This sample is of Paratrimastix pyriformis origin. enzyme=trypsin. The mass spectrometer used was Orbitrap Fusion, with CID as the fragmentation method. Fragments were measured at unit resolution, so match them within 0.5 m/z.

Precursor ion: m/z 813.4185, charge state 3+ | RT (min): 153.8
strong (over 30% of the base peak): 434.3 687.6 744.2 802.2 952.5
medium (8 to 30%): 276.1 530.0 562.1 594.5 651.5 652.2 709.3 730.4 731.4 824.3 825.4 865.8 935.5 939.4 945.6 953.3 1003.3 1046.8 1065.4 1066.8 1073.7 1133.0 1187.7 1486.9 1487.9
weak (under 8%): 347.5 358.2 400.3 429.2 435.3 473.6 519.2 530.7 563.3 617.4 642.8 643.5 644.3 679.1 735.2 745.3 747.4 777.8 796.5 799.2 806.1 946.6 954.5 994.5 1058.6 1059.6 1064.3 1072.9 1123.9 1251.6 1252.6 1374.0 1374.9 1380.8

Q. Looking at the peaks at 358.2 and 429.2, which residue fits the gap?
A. The two peaks differ by 71.0; this matches alanine (A), residue mass 71.0.

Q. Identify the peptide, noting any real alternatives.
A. [TMT6plex]-GAATSLSQLEDAIQDFQSATR
ID confidence: very strong, 99%
Not ruled out: n/a

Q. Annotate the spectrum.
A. 276.1 y2, 358.2 b2, 429.2 b3, 434.3 y4, 435.3 y4 M+1, 530.0 b9++ or b4, 562.1 y5, 594.5 b10++, 642.8 b11-H2O++, 652.2 b11++, 687.6 b12++, 709.3 y6, 730.4 b6, 731.4 b6 M+1, 744.2 b13++, 747.4 y13++, 824.3 y7, 825.4 y7 M+1, 865.8 b15++, 935.5 y8-NH3, 939.4 b16++, 945.6 b8, 946.6 b8 M+1, 952.5 y8, 1003.3 b17++, 1046.8 b18++, 1058.6 b9, 1059.6 b9 M+1, 1065.4 y9, 1133.0 b20++, 1187.7 b10, 1251.6 y11, 1380.8 y12, 1486.9 b13, 1487.9 b13 M+1

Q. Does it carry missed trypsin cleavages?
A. Count: 0.

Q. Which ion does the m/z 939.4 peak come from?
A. m/z 939.4 is assigned as b16++, that is, the first 16 residues (GAATSLSQLEDAIQDF), charge 2+.